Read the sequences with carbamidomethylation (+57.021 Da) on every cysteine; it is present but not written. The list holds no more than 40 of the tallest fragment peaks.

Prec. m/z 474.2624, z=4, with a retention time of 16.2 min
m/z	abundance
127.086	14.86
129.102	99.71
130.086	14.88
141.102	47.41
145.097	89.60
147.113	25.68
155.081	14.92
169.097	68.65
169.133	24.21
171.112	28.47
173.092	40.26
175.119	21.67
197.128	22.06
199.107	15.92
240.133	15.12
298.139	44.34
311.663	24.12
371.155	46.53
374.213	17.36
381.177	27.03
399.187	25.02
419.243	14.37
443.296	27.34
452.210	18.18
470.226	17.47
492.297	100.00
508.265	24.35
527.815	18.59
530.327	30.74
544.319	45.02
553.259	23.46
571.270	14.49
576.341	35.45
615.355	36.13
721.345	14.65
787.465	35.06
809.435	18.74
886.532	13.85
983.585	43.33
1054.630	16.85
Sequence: TAPAETATPAPVEKSPAKK
Chance of being right: 99%
Modifications: none; Elemental formula: C83H140N22O28; Calculated mass: 1893.0207 Da; Precursor error: -0.1 ppm; Intensity explained: 76%
Peak assignments: 129.10 is y1-H2O | 130.09 is y1-NH3 | 141.10 is AP-CO internal | 145.10 is a2 | 147.11 is y1 | 155.08 is b2-H2O | 169.10 is AP internal | 169.13 is PV-CO internal | 171.11 is TP-CO internal | 173.09 is b2 | 197.13 is PV internal | 199.11 is TP internal | 240.13 is APA internal | 298.14 is PAE internal | 399.19 is PAET internal | 443.30 is y4 | 452.21 is b5-H2O | 470.23 is b5 | 492.30 is y9^2+ | 527.82 is y10^2+ | 530.33 is y5 | 553.26 is b6-H2O | 571.27 is b6 | 576.34 is y11^2+ | 787.47 is y7 | 886.53 is y8 | 983.59 is y9 | 1054.63 is y10

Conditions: In terms of species, the sample is from Homo sapiens. Sample details: clinical group: histologically normal; time: fetal; material: testis; extract: basic reversed-phase peptide fractionation; method: basic reversed-phase fractionation, LTQ Orbitrap Elite; fraction: 07. The peptide ions were fragmented by HCD.